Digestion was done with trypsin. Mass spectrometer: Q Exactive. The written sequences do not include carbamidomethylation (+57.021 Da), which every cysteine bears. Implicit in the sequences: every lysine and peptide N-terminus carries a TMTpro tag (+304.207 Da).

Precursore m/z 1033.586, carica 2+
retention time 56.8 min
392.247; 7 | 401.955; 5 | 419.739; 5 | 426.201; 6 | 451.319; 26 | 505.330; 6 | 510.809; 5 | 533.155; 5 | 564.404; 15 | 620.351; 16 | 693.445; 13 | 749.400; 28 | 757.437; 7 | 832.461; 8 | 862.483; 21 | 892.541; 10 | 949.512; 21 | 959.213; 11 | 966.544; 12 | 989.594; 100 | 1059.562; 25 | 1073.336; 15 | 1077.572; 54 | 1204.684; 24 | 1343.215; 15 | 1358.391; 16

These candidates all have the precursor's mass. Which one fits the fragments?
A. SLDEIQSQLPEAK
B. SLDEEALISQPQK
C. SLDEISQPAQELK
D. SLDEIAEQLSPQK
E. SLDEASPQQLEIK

Option C, SLDEISQPAQELK.

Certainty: 99%
Fragment matches:
- b1, 392.247
- int. PAQE, 426.201
- y1, 451.319
- b2, 505.330
- y2, 564.404
- b3, 620.351
- y3, 693.445
- b4, 749.400
- b5, 862.483
- y5, 892.541
- b6, 949.512
- y6, 989.594
- b7-H2O, 1059.562
- b7, 1077.572
- y8, 1204.684